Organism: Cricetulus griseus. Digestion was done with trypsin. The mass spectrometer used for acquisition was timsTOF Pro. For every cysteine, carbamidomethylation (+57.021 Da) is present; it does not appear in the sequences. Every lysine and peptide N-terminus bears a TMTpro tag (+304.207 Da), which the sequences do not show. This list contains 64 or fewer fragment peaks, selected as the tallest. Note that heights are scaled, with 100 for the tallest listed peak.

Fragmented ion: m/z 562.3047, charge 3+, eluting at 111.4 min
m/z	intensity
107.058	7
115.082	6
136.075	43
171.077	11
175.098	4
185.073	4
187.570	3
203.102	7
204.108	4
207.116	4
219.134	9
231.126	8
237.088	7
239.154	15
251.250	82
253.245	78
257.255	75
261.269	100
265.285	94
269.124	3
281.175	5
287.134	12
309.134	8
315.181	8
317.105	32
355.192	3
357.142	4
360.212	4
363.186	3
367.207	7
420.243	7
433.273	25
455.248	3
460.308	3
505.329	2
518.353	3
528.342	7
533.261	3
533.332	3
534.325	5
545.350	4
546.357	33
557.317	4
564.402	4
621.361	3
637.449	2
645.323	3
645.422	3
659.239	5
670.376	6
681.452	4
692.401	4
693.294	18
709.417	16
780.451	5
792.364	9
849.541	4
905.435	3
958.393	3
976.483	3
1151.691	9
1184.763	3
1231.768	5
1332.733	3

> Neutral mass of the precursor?
(m/z − 1.00728) × 3 = 1683.892 Da.

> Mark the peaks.
533.26 (y4) | 693.29 (y5 +C) | 792.36 (y6 +V) | 905.44 (y7 +L) | 976.48 (y8 +A) | 433.27 (b1 +Q) | 546.36 (b2 +L) | 709.42 (b3 +Y) | 780.45 (b4 +A) | 528.34 (b2-18) | 692.40 (b3-17) | 518.35 (a2) | 136.08 (imm Y)

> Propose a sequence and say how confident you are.
  QLYALVCETQR: 0.99

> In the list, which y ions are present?
y4, y5, y6, y7 and y8.

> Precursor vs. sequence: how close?
Since the calculated m/z is 562.3052, the error works out to -1.0 ppm.

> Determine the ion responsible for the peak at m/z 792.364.
m/z 792.364 is labelled y6, which refers to the last 6 residues (VCETQR), charge 1+.